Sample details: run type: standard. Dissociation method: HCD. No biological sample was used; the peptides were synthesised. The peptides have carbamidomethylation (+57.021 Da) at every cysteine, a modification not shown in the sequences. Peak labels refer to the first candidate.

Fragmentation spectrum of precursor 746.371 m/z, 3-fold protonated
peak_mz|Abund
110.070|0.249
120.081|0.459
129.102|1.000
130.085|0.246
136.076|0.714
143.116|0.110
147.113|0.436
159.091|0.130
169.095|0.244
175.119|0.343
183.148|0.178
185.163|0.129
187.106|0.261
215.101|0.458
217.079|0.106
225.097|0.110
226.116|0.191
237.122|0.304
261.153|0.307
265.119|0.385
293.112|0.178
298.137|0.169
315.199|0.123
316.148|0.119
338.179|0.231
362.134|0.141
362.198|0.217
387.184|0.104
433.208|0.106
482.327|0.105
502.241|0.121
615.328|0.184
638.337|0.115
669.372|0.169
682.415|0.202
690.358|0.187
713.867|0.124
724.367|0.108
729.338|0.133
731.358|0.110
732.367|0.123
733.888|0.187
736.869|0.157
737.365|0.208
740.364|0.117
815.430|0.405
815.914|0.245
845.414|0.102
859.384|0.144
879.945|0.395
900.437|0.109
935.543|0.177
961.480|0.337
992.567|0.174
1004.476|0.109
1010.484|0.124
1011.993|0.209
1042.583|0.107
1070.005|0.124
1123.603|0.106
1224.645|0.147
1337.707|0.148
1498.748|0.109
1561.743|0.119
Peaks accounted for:
147.11 y1
261.15 y2
362.20 y3
638.34 y5
1123.60 y9
1224.65 y10
1337.71 y11
669.37 y11(2+)
733.89 y12(2+)
815.43 y13(2+)
879.95 y14(2+)
961.48 y15(2+)
1011.99 y16(2+)
215.10 b2
316.15 b3
129.10 y1-18
130.09 y1-17
298.14 b3-18
187.11 a2
740.36 p-18(3+)
136.08 imm Y
Peptide matches:
  VDTYEYELTLRTDLYTNK: 0.99
Modified residues: none
Molecular formula: C100H153N23O35
Explained intensity: 46%
Bonds covered: 12 of 17